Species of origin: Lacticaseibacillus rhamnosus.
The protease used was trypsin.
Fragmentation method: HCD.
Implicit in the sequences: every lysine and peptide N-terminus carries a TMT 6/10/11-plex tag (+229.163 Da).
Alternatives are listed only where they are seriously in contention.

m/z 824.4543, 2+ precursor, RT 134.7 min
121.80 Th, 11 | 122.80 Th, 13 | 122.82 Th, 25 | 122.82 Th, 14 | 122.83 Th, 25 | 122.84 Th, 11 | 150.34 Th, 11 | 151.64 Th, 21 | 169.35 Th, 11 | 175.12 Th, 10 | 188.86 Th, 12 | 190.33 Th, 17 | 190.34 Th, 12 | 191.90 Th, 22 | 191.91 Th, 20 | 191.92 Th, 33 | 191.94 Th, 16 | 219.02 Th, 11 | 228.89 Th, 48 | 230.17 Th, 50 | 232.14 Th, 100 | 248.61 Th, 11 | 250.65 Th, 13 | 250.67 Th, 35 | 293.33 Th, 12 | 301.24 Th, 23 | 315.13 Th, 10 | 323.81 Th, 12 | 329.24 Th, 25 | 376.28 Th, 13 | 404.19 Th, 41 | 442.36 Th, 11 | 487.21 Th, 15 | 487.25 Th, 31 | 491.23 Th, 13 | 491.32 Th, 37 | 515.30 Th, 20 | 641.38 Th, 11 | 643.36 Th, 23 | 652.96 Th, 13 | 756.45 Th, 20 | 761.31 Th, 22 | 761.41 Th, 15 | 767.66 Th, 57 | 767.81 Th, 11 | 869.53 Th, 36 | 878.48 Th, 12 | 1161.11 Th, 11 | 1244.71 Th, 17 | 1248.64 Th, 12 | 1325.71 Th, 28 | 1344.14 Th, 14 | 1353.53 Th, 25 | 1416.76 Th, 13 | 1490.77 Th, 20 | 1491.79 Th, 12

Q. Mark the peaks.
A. y1 +R = 175.12 | y2 +G = 232.14 | y4 +GN(deam) = 404.19 | b1 +V = 329.24 | b3 +AD = 515.30 | b4 +Q = 643.36 | b5 +L = 756.45 | b6 +L = 869.53 | b9 +IFD = 1244.71 | b11 +GN(deam) = 1416.76 | a1 = 301.24 | int ADQ = 315.13 | intact tag = 230.17

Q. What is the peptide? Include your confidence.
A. VADQLLIFDGN(deam)GR (99%)

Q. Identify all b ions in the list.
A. b1, b3, b4, b5, b6, b9 and b11.

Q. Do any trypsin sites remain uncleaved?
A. It has none.

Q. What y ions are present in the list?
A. y1, y2 and y4.

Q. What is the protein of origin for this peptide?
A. ABC transporter ATP-binding protein (CYJ91_02310, A0AAP8J1D7), residues 506 to 518; the same sequence is also encoded elsewhere (other genes: 2).